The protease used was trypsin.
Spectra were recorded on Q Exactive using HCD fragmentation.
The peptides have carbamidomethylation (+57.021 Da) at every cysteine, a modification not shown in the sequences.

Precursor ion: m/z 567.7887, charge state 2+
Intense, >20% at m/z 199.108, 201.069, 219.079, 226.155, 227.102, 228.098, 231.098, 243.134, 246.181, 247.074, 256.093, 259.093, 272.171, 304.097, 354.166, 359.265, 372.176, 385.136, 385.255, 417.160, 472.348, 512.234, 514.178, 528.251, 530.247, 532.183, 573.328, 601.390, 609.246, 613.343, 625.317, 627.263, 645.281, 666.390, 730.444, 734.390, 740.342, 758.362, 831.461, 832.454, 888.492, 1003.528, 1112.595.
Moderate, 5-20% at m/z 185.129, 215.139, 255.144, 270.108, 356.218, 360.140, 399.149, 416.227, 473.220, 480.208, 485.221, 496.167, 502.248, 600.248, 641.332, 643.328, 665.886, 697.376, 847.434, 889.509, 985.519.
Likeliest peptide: MDGTEELLVK
Reliability: secure, 99%
PTMs: none; Chemical formula: C48H83N11O18S; Explained intensity: 31%; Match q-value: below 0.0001; Measured neutral mass: 1133.563 Da
Ions assigned:
mz,ion
247.074,b2
1003.528,y9
246.181,y2
359.265,y3
219.079,a2
372.176,internal EEL
601.390,y5
472.348,y4
417.160,internal GTEE
354.166,internal EEL-H2O
304.097,b3
356.218,internal ELL
985.519,y9-H2O
360.140,internal TEE